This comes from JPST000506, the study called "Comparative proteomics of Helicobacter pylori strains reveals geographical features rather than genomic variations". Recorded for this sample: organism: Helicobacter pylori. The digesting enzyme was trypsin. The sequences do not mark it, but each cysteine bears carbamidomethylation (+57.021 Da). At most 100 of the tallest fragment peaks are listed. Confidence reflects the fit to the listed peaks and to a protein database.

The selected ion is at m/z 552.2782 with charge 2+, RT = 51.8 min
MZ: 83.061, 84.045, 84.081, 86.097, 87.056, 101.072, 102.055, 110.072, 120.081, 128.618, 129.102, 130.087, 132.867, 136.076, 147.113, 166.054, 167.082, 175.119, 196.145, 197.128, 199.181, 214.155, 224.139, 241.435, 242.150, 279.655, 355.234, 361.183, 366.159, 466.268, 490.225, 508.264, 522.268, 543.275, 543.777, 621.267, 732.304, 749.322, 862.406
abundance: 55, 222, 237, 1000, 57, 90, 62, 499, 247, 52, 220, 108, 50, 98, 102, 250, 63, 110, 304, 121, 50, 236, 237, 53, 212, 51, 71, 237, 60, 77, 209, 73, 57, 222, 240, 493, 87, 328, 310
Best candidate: QLIQMEGER 0.99
PTMs: none; Formula: C45H78N14O16S; Intensity explained: 62%; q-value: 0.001; Measured neutral mass: 1102.542 Da; Specificity: one end was not made by the enzyme; Order taken from the database: Q1-L2, G7-E8
Peak labels: 175.119 y(1), 361.183 y(3), 490.225 y(4), 621.267 y(5), 749.322 y(6), 862.406 y(7), 242.150 b(2), 355.234 b(3), 732.304 y(6)-NH3, 366.159 y(6)-H2O++, 224.139 b(2)-H2O, 466.268 b(4)-NH3, 101.072 a(1), 214.155 a(2), 543.275 p-H2O++, 84.045 imm. E-H2O, 86.097 imm. L/I, 102.055 imm. E, 543.777 p-H2O++ M+1